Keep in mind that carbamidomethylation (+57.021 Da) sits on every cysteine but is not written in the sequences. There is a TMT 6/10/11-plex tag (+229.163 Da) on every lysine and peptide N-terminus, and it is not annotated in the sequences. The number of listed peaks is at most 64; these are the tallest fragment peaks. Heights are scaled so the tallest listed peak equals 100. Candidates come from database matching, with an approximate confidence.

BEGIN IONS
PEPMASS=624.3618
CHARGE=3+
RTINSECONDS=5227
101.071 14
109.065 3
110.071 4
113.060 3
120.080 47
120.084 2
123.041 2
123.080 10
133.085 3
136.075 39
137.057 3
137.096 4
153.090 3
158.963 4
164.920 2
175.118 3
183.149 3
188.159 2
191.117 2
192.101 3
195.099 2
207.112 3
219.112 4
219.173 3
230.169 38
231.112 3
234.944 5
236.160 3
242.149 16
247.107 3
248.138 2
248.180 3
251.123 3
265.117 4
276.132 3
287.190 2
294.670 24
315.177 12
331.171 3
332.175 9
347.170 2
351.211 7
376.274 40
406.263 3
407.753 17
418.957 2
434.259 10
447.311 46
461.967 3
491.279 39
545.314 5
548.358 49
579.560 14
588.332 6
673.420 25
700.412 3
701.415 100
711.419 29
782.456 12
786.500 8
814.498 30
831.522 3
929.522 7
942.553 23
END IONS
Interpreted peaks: 376.274 = y1 +K, 447.311 = y2 +A, 548.358 = y3 +T, 711.419 = y4 +Y, 782.456 = y5 +A, 929.522 = y6 +F, 287.190 = b1 +G, 434.259 = b2 +F, 491.279 = b3 +G, 588.332 = b4 +P, 701.415 = b5 +L, 814.498 = b6 +L, 942.553 = b7 +Q, 406.263 = a2, 673.420 = a5, 786.500 = a6, 191.117 = int. FA-CO, 219.112 = int. FA, 242.149 = int. LQ, 247.107 = int. YT-H2O, 248.138 = int. QF-CO, 265.117 = int. YT, 276.132 = int. QF, 347.170 = int. QFA, 101.071 = immonium Q, 120.080 = immonium F, 136.075 = immonium Y, 230.169 = cleaved tag
Interpretation: GFGPLLQFAYTAK
Chance of being right: 0.99
Not ruled out: none found
Modifications: only the fixed ones
Chemical formula: C85[13C]8H141N17[15N]2O21
Precursor error: -6.6 ppm
Cleavages seen: 12 of 12
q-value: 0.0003
Organism: Mus musculus
Measured neutral mass: 1870.064 Da
Residues whose order the peaks leave open: none

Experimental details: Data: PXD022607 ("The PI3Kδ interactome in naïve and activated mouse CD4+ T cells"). Derived from Mus musculus. Conditions of this sample: material: CD4+ T cell blasts; extract: streptavidin affinity purification; mixed: p110δ-AviTag vs control pull-down, unstimulated vs TCR-stimulated. Proteins were digested with trypsin. How were the spectra acquired? On Q Exactive Plus, using HCD.